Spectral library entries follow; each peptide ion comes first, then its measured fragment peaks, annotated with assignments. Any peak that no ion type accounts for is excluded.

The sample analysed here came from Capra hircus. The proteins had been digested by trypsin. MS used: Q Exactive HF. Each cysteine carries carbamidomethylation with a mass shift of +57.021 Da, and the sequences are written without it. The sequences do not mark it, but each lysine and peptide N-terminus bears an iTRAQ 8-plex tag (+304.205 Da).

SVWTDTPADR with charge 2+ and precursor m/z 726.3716
(112.087,10%) <Imm-R-NH3>
(158.093,9%) <y1-NH3>
(159.090,16%) <Imm-W>
(169.097,5%) <PA internal>
(175.119,94%) <y1>
(217.082,4%) <TD internal>
(273.121,10%) <y2-NH3>
(284.124,10%) <PAD internal>
(305.210,6%) <cleaved tag>
(318.127,4%) <TDT internal>
(364.246,8%) <a1>
(392.241,44%) <b1>
(441.208,32%) <y4-NH3>
(458.235,24%) <y4>
(463.316,11%) <a2>
(473.298,8%) <b2-H2O>
(491.308,23%) <b2>
(541.275,6%) <y5-H2O>
(542.259,6%) <y5-NH3>
(559.284,100%) <y5>
(649.397,7%) <a3>
(674.314,9%) <y6>
(677.388,9%) <b3>
(775.353,15%) <y7>
(875.462,4%) <b5-H2O>
(893.459,21%) <b5>
(943.416,4%) <y8-H2O>
(961.434,27%) <y8>
(1060.509,15%) <y9>
Match confidence: very high

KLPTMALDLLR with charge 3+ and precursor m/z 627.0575
(112.087,4%) <Imm-R-NH3>
(158.093,6%) <y1-NH3>
(171.113,4%) <PT-CO internal>
(175.119,42%) <y1>
(199.108,5%) <PT internal>
(229.119,4%) <LD internal>
(271.177,7%) <y2-NH3>
(288.201,5%) <y2>
(300.156,4%) <ALD internal>
(330.149,4%) <PTM internal>
(369.257,100%) <b1^2>
(401.287,44%) <y3>
(425.799,30%) <b2^2>
(515.846,6%) <b4-H2O^2>
(516.314,6%) <y4>
(524.849,8%) <b4^2>
(590.372,7%) <b5^2>
(700.438,13%) <y6>
(737.510,8%) <b1>
(739.943,14%) <b8^2>
(787.981,7%) <b9-NH3^2>
(831.477,11%) <y7>
(932.525,16%) <y8>
(1011.573,5%) <y9-H2O>
(1029.576,63%) <y9>
(1142.661,21%) <y10>
Match confidence: very high

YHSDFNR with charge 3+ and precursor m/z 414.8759
(110.071,100%) <Imm-H>
(112.087,3%) <Imm-R-NH3>
(136.076,11%) <Imm-Y>
(158.093,3%) <y1-NH3>
(175.119,11%) <y1>
(203.066,1%) <SD internal>
(225.098,1%) <HS internal>
(235.109,2%) <DF-CO internal>
(262.118,2%) <FN internal>
(263.103,1%) <DF internal>
(272.136,4%) <y2-NH3>
(289.165,2%) <y2>
(303.171,1%) <b2^2>
(395.194,2%) <b4-H2O^2>
(404.198,2%) <b4^2>
(419.205,2%) <y3-NH3>
(436.231,14%) <y3>
(440.277,8%) <a1>
(468.272,13%) <b1>
(534.230,1%) <y4-NH3>
(551.257,4%) <y4>
(621.268,1%) <y5-NH3>
(638.289,11%) <y5>
(775.349,1%) <y6>
Match confidence: very high